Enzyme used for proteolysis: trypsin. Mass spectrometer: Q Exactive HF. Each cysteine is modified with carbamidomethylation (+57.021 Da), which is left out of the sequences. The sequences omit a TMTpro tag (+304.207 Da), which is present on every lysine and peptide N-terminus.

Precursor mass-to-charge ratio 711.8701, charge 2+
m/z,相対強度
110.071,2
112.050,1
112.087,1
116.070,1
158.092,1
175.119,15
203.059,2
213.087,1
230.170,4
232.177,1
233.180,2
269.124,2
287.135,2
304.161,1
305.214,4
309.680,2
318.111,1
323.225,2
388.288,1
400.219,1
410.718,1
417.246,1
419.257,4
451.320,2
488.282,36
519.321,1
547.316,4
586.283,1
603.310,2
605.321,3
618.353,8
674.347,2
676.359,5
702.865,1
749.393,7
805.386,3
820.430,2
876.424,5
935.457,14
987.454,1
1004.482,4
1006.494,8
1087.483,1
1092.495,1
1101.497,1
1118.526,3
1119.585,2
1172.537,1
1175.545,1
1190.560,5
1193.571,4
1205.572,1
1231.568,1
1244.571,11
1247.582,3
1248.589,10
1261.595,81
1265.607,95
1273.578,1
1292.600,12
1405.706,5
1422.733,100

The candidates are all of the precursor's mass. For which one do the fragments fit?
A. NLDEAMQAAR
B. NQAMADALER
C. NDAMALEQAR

B (NQAMADALER).

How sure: 0.99
Ion assignments:
175.119 → y1+
304.161 → y2+
417.246 → y3+
488.282 → y4+
603.310 → y5+
674.347 → y6+
805.386 → y7+
876.424 → y8+
1004.482 → y9+
419.257 → b1+
547.316 → b2+
618.353 → b3+
749.393 → b4+
820.430 → b5+
935.457 → b6+
1006.494 → b7+
1119.585 → b8+
158.092 → y1-NH3+
287.135 → y2-NH3+
400.219 → y3-NH3+
586.283 → y5-NH3+
987.454 → y9-NH3+
519.321 → a2+
702.865 → precursor-H2O++
1422.733 → precursor+
318.111 → int. MAD
112.087 → R-NH3 immonium
305.214 → tag ion